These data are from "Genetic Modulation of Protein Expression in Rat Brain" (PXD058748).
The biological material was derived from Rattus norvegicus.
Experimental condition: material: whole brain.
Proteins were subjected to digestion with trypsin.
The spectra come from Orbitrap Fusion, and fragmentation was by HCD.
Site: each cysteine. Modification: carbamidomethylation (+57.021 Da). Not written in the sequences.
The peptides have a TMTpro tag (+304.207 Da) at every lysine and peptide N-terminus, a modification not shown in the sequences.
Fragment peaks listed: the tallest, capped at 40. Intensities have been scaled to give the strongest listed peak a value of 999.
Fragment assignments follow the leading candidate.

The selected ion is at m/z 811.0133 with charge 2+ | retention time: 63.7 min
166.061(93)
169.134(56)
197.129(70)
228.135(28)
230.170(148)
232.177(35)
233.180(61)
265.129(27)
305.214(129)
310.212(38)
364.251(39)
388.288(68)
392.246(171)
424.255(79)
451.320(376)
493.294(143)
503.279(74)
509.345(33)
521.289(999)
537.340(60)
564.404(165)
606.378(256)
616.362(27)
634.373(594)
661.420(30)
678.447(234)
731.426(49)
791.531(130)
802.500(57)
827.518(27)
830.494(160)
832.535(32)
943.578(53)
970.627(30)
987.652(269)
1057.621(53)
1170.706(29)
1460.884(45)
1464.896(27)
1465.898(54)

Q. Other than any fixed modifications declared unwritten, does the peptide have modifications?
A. Nope.

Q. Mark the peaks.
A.
451.320 y1 +K
564.404 y2 +L
678.447 y3 +N
791.531 y4 +I
987.652 y6 +PV
392.246 b1 +S
521.289 b2 +E
634.373 b3 +I
731.426 b4 +P
830.494 b5 +V
943.578 b6 +I
1057.621 b7 +N
1170.706 b8 +L
661.420 y3-17
970.627 y6-17
503.279 b2-18
616.362 b3-18
364.251 a1
493.294 a2
606.378 a3
802.500 p-17^2
169.134 int PV-28
197.129 int PV
228.135 int IN
310.212 int IPV
424.255 int PVIN
537.340 int PVINL
305.214 tag ion

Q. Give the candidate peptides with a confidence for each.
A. SEIPVINLK (high)

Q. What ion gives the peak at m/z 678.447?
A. Ion y3 is the peak at m/z 678.447: the last 3 residues (NLK), charge 1+.

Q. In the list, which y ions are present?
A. y1, y2, y3, y4 and y6.

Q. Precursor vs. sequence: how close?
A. Since the calculated m/z is 811.0126, the error works out to +0.8 ppm.